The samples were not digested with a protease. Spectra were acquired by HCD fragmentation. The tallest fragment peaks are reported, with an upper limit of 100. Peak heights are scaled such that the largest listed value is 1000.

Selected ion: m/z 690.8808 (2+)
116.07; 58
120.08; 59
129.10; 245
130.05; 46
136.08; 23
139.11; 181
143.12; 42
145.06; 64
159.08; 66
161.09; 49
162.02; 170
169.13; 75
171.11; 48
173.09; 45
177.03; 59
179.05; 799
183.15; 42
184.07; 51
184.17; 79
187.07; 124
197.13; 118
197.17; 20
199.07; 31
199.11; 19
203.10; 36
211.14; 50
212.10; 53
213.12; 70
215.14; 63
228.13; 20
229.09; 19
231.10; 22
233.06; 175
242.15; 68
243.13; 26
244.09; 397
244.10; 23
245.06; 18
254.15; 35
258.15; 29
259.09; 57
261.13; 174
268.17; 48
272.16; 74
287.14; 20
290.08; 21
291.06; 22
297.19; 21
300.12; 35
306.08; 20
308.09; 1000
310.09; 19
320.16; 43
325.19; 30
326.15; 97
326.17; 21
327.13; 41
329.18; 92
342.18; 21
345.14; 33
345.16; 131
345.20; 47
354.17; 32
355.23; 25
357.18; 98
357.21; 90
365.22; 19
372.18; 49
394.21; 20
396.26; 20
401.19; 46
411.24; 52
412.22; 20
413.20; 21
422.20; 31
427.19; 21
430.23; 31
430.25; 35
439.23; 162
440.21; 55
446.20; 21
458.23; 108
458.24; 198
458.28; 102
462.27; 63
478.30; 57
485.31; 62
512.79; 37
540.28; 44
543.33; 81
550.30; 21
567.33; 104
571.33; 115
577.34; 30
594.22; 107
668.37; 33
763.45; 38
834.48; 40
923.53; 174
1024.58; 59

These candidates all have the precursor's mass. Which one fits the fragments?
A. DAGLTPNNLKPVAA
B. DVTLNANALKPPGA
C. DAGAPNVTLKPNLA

A (DAGLTPNNLKPVAA). Count the b and y ions that match: 11 for A, 0 for B and 2 for C.

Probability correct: 0.99
Fragment matches: 159.08: a2, 161.09: y2, 187.07: b2, 242.15: y3-H2O, 244.09: b3, 329.18: a4, 357.18: b4, 357.21: y4, 430.23: a5, 440.21: b5-H2O, 458.23: b5, 462.27: y9++, 485.31: y5, 512.79: y10++, 923.53: y9, 1024.58: y10